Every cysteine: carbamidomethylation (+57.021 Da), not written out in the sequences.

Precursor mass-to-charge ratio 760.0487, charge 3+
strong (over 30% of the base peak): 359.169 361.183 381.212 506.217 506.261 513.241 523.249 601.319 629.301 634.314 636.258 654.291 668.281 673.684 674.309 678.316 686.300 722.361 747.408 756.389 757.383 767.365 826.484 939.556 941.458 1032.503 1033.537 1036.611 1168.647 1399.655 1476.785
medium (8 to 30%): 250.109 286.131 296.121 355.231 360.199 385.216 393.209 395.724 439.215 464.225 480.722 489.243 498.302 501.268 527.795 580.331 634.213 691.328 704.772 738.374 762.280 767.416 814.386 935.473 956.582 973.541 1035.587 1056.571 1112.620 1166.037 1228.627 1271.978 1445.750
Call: [+26.0157]-DGPLNMILDDGGDLTNLIHTK
Confidence: 0.85
Runners-up: something unlisted (confidence 0.15)
Intensity explained: 27%
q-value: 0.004
Stretches of unproven order: D1-P3, L8-D10, T15-L17, H19-K21
Interpreted peaks: 654.291 b6, 939.556 y8, 523.249 b5, 756.389 y14²⁺, 506.217 b5-NH3, 1168.647 y11, 767.365 b7, 826.484 y7, 691.328 y13-NH3²⁺, 385.216 y3, 296.121 b3, 527.795 y9²⁺, 498.302 y4, 935.473 y17²⁺

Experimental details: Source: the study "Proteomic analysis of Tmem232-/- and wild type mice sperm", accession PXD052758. The sample is from Mus musculus. The protein sample was treated with trypsin for digestion. Note that the instrument was timsTOF Pro. Fragment m/z values are singly charged equivalents where a charge could be assigned, and as recorded otherwise.